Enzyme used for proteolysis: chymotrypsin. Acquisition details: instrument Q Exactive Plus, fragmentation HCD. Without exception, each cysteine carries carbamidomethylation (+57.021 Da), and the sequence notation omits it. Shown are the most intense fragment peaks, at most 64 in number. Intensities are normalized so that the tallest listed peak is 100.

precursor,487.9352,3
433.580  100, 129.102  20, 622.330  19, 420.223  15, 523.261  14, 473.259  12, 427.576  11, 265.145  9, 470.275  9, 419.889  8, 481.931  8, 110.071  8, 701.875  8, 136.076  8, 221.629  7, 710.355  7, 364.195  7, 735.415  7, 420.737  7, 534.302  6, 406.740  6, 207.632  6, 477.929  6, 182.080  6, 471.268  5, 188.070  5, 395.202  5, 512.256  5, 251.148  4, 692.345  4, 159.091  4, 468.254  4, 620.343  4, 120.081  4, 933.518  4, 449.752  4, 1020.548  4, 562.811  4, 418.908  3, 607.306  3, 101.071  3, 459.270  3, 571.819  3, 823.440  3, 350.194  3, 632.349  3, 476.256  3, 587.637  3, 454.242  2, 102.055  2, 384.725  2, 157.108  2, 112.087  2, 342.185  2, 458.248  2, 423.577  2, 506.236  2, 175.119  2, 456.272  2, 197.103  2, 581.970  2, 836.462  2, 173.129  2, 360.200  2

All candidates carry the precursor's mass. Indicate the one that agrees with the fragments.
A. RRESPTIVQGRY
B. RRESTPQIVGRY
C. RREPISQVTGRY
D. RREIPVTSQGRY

RRESPTIVQGRY, listed as A. Matched b and y ions per candidate: 16 for A, 11 for B, 7 for C and 10 for D.

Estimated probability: 99%
Marked peaks: 182.080 -> y1, 395.202 -> y3, 523.261 -> y4, 622.330 -> y5, 735.415 -> y6, 836.462 -> y7, 933.518 -> y8, 1020.548 -> y9, 157.108 -> b2^2, 221.629 -> b3^2, 265.145 -> b4^2, 364.195 -> b6^2, 420.737 -> b7^2, 470.275 -> b8^2, 534.302 -> b9^2, 562.811 -> b10^2, 506.236 -> y4-NH3, 512.256 -> b4-NH3, 710.355 -> b6-NH3, 823.440 -> b7-NH3, 632.349 -> b11-NH3^2, 481.931 -> parent-H2O^3, 342.185 -> int(QGR), 101.071 -> imm(Q), 102.055 -> imm(E), 112.087 -> imm(R-NH3), 136.076 -> imm(Y)